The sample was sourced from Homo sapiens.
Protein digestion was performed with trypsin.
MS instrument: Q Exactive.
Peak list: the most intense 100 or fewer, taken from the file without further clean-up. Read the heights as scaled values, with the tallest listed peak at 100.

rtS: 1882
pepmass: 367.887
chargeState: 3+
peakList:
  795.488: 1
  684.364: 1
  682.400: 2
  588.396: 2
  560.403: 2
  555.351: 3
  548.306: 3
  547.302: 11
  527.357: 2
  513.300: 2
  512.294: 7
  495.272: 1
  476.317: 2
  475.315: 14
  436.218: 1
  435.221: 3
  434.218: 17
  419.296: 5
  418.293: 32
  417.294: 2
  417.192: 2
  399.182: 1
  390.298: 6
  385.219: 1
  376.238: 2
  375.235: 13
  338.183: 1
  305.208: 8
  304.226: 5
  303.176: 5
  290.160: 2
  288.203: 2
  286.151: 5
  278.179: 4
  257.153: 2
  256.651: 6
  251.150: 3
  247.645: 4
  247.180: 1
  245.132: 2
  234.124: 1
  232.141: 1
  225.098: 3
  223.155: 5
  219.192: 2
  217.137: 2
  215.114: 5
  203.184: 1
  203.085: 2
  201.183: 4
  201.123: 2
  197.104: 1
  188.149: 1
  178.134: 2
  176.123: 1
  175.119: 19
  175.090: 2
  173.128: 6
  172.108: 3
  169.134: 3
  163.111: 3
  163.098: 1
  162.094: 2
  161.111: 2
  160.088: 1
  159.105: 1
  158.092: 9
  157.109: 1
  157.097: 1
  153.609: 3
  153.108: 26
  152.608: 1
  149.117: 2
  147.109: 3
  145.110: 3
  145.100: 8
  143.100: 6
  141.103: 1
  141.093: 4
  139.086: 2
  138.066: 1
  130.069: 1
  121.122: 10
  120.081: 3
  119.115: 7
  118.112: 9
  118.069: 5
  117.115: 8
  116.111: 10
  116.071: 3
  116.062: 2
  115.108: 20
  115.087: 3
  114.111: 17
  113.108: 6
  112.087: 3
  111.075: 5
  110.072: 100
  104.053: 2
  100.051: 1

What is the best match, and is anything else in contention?
(+304.21)-LHIMAGR - firm

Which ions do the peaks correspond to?
175.119 y1, 232.141 y2, 303.176 y3, 434.218 y4, 547.302 y5, 684.364 y6, 418.293 b1, 555.351 b2, 278.179 b2^2, 157.109 y1-H2O, 158.092 y1-NH3, 215.114 y2-NH3, 286.151 y3-NH3, 417.192 y4-NH3, 390.298 a1, 527.357 a2, 175.090 int. MA-CO, 203.085 int. MA, 217.137 int. IM-CO, 223.155 int. HI-CO, 245.132 int. IM, 251.150 int. HI, 104.053 Imm-M, 110.072 Imm-H, 112.087 Imm-R-NH3, 113.108 reporter ion, 114.111 reporter ion, 115.108 reporter ion, 116.111 reporter ion, 117.115 reporter ion, 118.112 reporter ion, 119.115 reporter ion, 121.122 reporter ion, 111.075 Imm-H isotope, 176.123 y1 isotope, 419.296 b1 isotope, 435.221 y4 isotope, 548.306 y5 isotope

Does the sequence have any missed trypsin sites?
No missed cleavages.

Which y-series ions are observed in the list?
y1, y2, y3, y4, y5 and y6.

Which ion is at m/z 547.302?
That's y5 at m/z 547.302, in other words the last 5 residues (IMAGR), charge 1+.